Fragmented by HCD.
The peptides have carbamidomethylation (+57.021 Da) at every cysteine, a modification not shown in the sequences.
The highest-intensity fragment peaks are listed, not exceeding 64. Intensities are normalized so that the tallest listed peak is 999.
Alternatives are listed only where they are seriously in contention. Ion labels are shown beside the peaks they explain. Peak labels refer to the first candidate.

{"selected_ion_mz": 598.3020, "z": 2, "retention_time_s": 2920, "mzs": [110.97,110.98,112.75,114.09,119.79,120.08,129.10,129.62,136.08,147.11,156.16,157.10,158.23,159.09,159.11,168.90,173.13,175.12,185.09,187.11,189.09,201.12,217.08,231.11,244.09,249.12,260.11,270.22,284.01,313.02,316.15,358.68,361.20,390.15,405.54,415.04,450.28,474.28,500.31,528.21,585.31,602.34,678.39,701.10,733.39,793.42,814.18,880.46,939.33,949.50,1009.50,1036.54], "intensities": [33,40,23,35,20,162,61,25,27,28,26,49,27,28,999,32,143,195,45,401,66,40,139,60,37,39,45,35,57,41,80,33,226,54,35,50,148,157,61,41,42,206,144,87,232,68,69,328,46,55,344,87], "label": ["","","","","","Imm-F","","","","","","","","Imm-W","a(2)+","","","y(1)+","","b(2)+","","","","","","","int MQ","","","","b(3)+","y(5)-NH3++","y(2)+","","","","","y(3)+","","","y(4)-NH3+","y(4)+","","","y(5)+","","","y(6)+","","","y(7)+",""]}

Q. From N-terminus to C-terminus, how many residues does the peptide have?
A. It has 9 residues.

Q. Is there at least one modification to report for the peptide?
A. No reportable modification.

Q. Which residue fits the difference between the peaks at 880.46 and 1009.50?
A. Taking the difference yields 129.04, in agreement with glutamate (E), residue mass 129.04.

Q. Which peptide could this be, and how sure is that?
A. SVEFMQIWR
Estimated probability: 99%

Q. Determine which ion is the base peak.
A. At m/z 159.11: a(2)+, corresponding to the first 2 residues (SV), charge 1+, minus CO.